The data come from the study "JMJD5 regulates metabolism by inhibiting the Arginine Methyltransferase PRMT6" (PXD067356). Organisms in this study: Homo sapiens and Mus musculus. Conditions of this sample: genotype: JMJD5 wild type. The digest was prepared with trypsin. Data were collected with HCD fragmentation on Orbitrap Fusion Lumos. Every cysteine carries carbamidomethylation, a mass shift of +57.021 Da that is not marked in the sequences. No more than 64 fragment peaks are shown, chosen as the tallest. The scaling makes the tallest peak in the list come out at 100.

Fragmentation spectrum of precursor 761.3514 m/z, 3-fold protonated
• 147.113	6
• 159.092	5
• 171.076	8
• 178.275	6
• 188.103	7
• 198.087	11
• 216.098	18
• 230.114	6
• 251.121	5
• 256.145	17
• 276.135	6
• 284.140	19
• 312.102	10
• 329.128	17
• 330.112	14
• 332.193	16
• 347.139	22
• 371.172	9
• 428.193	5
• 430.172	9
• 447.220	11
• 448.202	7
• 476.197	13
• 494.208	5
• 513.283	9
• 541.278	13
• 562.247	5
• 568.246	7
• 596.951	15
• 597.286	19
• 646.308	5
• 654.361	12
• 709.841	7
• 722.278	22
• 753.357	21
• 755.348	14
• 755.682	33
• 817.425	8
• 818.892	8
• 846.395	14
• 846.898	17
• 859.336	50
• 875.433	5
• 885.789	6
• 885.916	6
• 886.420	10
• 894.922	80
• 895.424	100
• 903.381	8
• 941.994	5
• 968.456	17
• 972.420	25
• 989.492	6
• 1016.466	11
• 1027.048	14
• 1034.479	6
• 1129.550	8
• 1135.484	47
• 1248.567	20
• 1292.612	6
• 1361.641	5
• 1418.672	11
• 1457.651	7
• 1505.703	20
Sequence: QSMFPWSGLIYIHCDDGQK
P(correct): 99%
Modifications: only the fixed ones
Theoretical neutral mass: 2281.0296 Da
Intensity explained: 84%
Bonds covered: 16 of 18
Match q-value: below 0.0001
Protein: Centrosomal protein of 192 kDa (CEP192, Q8TEP8)
Order taken from the database: Q1-S2, G17-Q18
Interpreted peaks: y1 (147.113), y3 (332.193), y4 (447.220), y5 (562.247), y6 (722.278), y7 (859.336), y7++ (430.172), y8 (972.420), y9 (1135.484), y9++ (568.246), y10 (1248.567), y11 (1361.641), y12 (1418.672), y12++ (709.841), y13 (1505.703), y13++ (753.357), y14++ (846.395), y15++ (894.922), y16++ (968.456), b2 (216.098), b3 (347.139), b4 (494.208), b9 (1034.479), y15-H2O++ (885.916), b2-H2O (198.087), b3-H2O (329.128), b3-NH3 (330.112), b4-H2O (476.197), b8-H2O (903.381), b9-H2O (1016.466), b10-H2O (1129.550), b11-H2O (1292.612), a2 (188.103), precursor-H2O+++ (755.348), precursor-NH3+++ (755.682), internal PW-CO (256.145), internal PW (284.140), internal PWS (371.172), internal PWSG (428.193), internal PWSGL (541.278), internal PWSGLI (654.361), W immonium (159.092), y14++ isotope (846.898), y15-H2O++ isotope (886.420), y15++ isotope (895.424)